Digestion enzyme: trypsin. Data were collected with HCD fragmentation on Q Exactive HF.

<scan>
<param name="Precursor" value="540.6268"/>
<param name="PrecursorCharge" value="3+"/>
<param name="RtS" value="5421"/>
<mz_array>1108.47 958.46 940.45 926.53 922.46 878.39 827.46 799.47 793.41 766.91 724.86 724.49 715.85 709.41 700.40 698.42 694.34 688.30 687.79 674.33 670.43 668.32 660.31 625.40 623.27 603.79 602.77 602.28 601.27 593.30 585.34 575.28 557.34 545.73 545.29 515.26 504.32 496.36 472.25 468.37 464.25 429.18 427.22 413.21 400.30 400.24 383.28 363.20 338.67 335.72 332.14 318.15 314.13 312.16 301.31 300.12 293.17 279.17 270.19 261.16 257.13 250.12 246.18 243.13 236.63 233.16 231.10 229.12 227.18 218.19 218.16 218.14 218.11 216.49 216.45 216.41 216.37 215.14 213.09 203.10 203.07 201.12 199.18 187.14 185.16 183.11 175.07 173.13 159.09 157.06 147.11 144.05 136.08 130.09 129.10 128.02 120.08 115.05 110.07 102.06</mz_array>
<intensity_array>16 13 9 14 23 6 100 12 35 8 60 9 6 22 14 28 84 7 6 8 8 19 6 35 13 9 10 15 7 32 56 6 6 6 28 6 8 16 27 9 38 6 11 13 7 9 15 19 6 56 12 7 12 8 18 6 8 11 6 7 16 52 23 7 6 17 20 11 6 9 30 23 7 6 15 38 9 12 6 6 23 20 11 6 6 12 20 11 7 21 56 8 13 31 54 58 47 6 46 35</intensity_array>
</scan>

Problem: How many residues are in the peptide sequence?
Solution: Its length is 14 residues.

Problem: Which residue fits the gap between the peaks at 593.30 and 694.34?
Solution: The interval measures 101.04 and matches threonine (T), residue mass 101.05.

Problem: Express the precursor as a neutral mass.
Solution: 1618.859 Da [(m/z − 1.00728) × 3].

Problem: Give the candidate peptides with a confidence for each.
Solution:
1. SDLRLIEVTETICK 0.99

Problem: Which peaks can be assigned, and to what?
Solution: {"102.06": "E immonium", "129.10": "y1-H2O", "130.09": "y1-NH3", "147.11": "y1", "175.07": "a2", "203.07": "b2", "236.63": "b4++", "250.12": "y2", "293.17": "b5++", "314.13": "int. TET-H2O", "318.15": "int. TIC", "332.14": "int. TET", "338.67": "y6-H2O++", "363.20": "y3", "383.28": "int. LRL", "464.25": "y4", "472.25": "b4", "496.36": "int. LRLI", "557.34": "a5", "585.34": "b5", "593.30": "y5", "670.43": "a6", "694.34": "y6", "698.42": "b6", "700.40": "y12-H2O++", "709.41": "y12++", "766.91": "y13++", "793.41": "y7", "827.46": "b7", "922.46": "y8", "926.53": "b8"}

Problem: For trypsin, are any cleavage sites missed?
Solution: It contains 1, located after R4.

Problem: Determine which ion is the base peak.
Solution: Identity of m/z 827.46: b7 - the first 7 residues (SDLRLIE), charge 1+.

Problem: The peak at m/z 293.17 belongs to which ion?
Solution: The ion b5++ accounts for m/z 293.17: the first 5 residues (SDLRL), charge 2+.